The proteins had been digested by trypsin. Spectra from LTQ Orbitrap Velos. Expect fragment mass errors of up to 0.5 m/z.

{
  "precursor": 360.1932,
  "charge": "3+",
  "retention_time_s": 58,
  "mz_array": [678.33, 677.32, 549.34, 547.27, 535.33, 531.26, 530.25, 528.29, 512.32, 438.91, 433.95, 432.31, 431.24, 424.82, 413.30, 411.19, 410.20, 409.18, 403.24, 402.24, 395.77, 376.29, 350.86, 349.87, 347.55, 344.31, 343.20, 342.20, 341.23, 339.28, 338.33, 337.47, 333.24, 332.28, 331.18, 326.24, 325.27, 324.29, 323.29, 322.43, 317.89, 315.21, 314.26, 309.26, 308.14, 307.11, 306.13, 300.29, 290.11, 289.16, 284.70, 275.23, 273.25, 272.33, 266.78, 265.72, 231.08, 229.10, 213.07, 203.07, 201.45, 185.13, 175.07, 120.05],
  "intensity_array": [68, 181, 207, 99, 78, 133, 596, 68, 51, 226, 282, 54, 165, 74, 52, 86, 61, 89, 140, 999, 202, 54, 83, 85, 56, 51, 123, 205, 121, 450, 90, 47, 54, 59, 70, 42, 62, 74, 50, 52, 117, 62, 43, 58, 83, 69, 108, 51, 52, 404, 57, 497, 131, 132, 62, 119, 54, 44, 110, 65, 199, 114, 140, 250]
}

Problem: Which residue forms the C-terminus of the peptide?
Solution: The residue is arginine (R).

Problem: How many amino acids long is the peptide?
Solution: The peptide is 9 residues long.

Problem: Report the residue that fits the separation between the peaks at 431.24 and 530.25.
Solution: The gap is 99.01, which matches valine (V), residue mass 99.07.

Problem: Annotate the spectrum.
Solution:
y3: 402.24
b5: 530.25
y4 2+: 275.23
b6 2+: 339.28
y2: 289.16
immonium F: 120.05
y7 2+: 438.91
y4: 549.34
b7 2+: 395.77
b6: 677.32
b4: 431.24
y3 isotope: 403.24
y1: 175.07
b5 isotope: 531.26
b5 2+: 265.72
b2-H2O: 185.13
b6 isotope: 678.33
b2: 203.07
b4 isotope: 432.31

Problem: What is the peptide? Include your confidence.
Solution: AMVEVFLNR (firm, 99%)

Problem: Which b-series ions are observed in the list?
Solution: b2, b4, b5, b6 and b7.

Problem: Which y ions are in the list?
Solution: y1, y2, y3, y4 and y7.

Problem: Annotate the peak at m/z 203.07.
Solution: m/z 203.07 is b2: the first 2 residues (AM), charge 1+.

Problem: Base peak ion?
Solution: Assignment for m/z 402.24: y3, i.e. the last 3 residues (LNR), charge 1+.